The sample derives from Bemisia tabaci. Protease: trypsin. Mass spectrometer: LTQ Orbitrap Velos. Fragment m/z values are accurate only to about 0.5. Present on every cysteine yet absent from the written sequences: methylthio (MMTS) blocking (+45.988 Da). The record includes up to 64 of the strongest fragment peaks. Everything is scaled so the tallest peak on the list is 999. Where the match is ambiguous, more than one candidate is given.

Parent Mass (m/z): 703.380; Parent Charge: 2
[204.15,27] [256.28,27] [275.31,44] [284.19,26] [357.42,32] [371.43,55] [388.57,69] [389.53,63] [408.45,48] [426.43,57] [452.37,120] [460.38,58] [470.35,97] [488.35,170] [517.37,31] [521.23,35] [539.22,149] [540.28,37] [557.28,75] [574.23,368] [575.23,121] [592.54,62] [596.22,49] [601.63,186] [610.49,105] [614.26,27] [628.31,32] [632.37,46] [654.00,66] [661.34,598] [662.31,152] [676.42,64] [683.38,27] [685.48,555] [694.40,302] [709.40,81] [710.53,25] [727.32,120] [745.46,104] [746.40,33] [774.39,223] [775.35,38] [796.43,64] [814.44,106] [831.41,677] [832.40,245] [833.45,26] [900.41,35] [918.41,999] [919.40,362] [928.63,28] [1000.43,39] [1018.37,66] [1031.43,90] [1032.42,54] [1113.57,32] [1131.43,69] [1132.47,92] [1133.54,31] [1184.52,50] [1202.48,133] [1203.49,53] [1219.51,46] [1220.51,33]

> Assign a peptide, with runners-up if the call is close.
VSSTLSGLSGELAGK, probability 99%

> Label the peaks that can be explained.
204.15 (y2), 517.37 (y5), 574.23 (y6), 661.34 (y7), 774.39 (y8), 831.41 (y9), 918.41 (y10), 1031.43 (y11), 1132.47 (y12), 1219.51 (y13), 610.49 (y13++), 488.35 (b5), 575.23 (b6), 632.37 (b7), 745.46 (b8), 832.40 (b9), 1018.37 (b11), 1131.43 (b12), 1202.48 (b13), 900.41 (y10-H2O), 470.35 (b5-H2O), 614.26 (b7-H2O), 727.32 (b8-H2O), 1000.43 (b11-H2O), 1113.57 (b12-H2O), 1184.52 (b13-H2O), 814.44 (b9-H2O or y9-NH3), 694.40 (prec-H2O++), 662.31 (y7 13C), 746.40 (b8 13C), 775.35 (y8 13C), 833.45 (b9 13C), 919.40 (y10 13C), 1032.42 (y11 13C), 1133.54 (y12 13C), 1203.49 (b13 13C), 1220.51 (y13 13C)

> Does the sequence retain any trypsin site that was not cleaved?
Zero.

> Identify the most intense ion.
What appears at m/z 918.41 is y10, namely the last 10 residues (SGLSGELAGK), charge 1+.

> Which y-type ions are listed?
y2, y5, y6, y7, y8, y9, y10, y11, y12 and y13.

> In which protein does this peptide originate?
arginine kinase (BEMITA_LOCUS9986, A0A9P0CE32), residues 352 to 366 (other genes whose proteins hold it: 1).